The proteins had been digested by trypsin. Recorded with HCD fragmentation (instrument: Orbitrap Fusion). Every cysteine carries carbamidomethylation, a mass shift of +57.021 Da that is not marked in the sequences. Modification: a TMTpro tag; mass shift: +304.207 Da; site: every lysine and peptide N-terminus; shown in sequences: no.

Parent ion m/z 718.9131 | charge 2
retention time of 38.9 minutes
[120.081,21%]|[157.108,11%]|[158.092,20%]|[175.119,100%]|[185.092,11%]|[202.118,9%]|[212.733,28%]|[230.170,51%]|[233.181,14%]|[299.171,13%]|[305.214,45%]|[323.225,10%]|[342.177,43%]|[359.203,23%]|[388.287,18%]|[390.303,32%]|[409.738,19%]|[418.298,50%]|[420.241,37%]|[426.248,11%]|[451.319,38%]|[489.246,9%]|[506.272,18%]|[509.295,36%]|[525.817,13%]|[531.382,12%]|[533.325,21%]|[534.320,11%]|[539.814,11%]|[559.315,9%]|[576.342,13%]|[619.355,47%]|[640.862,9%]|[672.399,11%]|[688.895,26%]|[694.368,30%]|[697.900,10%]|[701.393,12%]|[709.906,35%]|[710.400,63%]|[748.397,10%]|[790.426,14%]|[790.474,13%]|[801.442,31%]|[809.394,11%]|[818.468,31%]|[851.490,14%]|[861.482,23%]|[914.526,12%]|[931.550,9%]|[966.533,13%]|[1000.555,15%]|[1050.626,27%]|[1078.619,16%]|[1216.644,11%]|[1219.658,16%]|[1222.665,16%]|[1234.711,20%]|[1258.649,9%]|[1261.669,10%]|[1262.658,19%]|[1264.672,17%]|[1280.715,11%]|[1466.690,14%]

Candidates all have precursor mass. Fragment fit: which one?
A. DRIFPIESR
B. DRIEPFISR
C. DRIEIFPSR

(C)
For the b and y ions, the match counts are 6 for A, 9 for B and 14 for C.

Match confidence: confident
Identified fragments: 120.081 -> imm(F) | 157.108 -> y1-H2O | 158.092 -> y1-NH3 | 175.119 -> y1 | 185.092 -> int. PS | 305.214 -> whole tag | 342.177 -> y3-NH3 | 359.203 -> y3 | 409.738 -> b4++ | 420.241 -> b1 | 489.246 -> y4-NH3 | 506.272 -> y4 | 509.295 -> y8++ | 539.814 -> b6++ | 559.315 -> b2-NH3 | 576.342 -> b2 | 619.355 -> y5 | 672.399 -> b3-NH3 | 709.906 -> precursor-H2O++ | 710.400 -> precursor-NH3++ | 748.397 -> y6 | 790.474 -> a4 | 801.442 -> b4-NH3 | 818.468 -> b4 | 861.482 -> y7 | 914.526 -> b5-NH3 | 931.550 -> b5 | 1000.555 -> y8-NH3 | 1050.626 -> a6 | 1078.619 -> b6